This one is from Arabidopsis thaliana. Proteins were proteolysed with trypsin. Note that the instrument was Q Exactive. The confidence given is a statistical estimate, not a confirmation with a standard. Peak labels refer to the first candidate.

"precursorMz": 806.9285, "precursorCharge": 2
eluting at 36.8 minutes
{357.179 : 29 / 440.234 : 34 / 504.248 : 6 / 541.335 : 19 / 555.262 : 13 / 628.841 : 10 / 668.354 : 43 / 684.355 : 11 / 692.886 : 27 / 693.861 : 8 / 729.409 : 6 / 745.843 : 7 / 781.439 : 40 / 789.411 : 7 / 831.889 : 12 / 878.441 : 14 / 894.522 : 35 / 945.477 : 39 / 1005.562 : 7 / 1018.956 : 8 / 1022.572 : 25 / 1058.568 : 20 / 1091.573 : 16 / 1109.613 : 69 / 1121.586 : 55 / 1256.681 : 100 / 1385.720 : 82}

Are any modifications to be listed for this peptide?
Nope.

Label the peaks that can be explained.
357.18: b3+
440.23: y3+
504.25: b4+
555.26: y4+
628.84: y10++
668.35: y5+
684.36: y11-H2O++
781.44: y6+
894.52: y7+
1005.56: y8-NH3+
1022.57: y8+
1058.57: b9+
1109.61: y9+
1256.68: y10+
1385.72: y11+

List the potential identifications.
NIEFSQLIIDHQR
Estimated probability: 0.99